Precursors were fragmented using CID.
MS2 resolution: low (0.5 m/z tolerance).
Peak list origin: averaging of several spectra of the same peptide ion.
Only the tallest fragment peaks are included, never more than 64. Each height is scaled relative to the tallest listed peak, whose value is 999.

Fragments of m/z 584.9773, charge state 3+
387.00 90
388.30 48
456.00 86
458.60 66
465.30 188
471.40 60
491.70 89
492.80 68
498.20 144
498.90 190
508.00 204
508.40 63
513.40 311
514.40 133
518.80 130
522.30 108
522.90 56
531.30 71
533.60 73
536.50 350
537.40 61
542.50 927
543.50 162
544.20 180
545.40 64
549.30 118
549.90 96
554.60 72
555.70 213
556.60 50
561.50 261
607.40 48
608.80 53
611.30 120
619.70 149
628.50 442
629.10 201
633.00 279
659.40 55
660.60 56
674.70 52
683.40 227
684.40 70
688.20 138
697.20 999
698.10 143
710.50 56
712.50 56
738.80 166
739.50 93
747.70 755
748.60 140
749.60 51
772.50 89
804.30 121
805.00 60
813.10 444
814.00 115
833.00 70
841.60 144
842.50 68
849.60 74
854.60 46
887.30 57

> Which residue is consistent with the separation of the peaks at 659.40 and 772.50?
The gap comes to 113.10. The residue that fits is leucine or isoleucine (L/I), residue mass 113.08.

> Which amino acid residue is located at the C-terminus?
Lysine, i.e. K.

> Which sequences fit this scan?
AGMTHIVRDLDRPGSK, 99%

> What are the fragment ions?
697.20 = y12(2+), 542.50 = y14(3+), 747.70 = y13(2+), 813.10 = y14(2+), 628.50 = y11(2+), 536.50 = b15(3+), 561.50 = y15(3+), 683.40 = b12(2+), 498.90 = y13(3+), 544.20 = y5, 498.20 = b5, 841.60 = y15(2+), 611.30 = b6, 522.30 = y9(2+), 772.50 = y7, 710.50 = b7, 659.40 = y6, 388.30 = y4

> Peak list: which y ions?
y4, y5, y6, y7, y9, y11, y12, y13, y14 and y15.

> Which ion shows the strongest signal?
The ion observed at m/z 697.20 is y12(2+). It represents the last 12 residues (HIVRDLDRPGSK), charge 2+.

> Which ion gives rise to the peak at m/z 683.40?
The peak at m/z 683.40 comes from b12(2+), that is, the first 12 residues (AGMTHIVRDLDR), charge 2+.